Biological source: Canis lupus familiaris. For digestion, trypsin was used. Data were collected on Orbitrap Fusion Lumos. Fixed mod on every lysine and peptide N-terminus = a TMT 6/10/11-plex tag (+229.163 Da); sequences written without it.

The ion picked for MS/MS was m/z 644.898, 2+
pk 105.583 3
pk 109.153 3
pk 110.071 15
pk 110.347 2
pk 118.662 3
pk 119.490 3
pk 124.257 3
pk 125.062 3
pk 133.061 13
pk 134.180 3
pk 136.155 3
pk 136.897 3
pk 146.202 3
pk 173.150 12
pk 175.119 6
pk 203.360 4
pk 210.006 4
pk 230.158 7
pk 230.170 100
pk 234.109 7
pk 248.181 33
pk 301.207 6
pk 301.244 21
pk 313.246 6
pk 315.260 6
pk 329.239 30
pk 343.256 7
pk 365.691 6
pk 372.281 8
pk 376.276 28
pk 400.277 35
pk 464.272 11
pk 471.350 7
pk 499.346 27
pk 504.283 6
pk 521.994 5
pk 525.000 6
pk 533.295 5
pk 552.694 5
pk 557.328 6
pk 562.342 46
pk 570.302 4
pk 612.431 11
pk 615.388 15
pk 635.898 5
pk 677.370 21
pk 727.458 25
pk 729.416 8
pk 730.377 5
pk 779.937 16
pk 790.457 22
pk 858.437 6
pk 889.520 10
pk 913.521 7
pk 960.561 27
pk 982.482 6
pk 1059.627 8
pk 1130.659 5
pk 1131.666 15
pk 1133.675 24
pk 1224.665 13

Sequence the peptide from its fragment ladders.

The precursor m/z of 644.898 at charge 2+ translates to a neutral mass of 1287.781 Da.

y ions in order from the C-terminus, measured from water plus a proton (19.018):
y1 376.276: +357.258 = K(+229.16)
y(n) 562.342: +186.066 = maybe W, or A + D, or E + G; order not shown
y(n) 677.370: +115.028 = D
y(n) 790.457: +113.087 = L/I
y(n) 889.520: +99.063 = V
y(n) 960.561: +71.041 = A
Taking the last y ion from MH+ leaves 328.23 = V with the terminal +229.16

Reading the b ions from the N-terminus, with a proton (1.007) as the start:
b1 329.239: +328.232 = V with the terminal +229.16
b2 400.277: +71.038 = A
b3 499.346: +99.069 = V
b4 612.431: +113.085 = L/I
b5 727.458: +115.027 = D
b(n) 913.521: +186.063 = maybe W, or A + D, or E + G; order not shown
Delta (MH+ - H2O - last b): 357.26 = K(+229.16)

Together the steps give VAVLD{186.063}K, with each open stretch written as its mass. Each L may be isoleucine.

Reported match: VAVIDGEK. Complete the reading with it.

Gap 186.063 -> GE (186.064)
The whole peptide comes to 1287.780 Da, against 1287.781 measured.

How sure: secure, 98%
Annotated peaks: y1 at 376.276; y3 at 562.342; y4 at 677.370; y5 at 790.457; y6 at 889.520; y7 at 960.561; b1 at 329.239; b2 at 400.277; b3 at 499.346; b4 at 612.431; b5 at 727.458; b7 at 913.521; a1 at 301.244; a2 at 372.281; a3 at 471.350; parent-H2O^2 at 635.898; intact tag at 230.170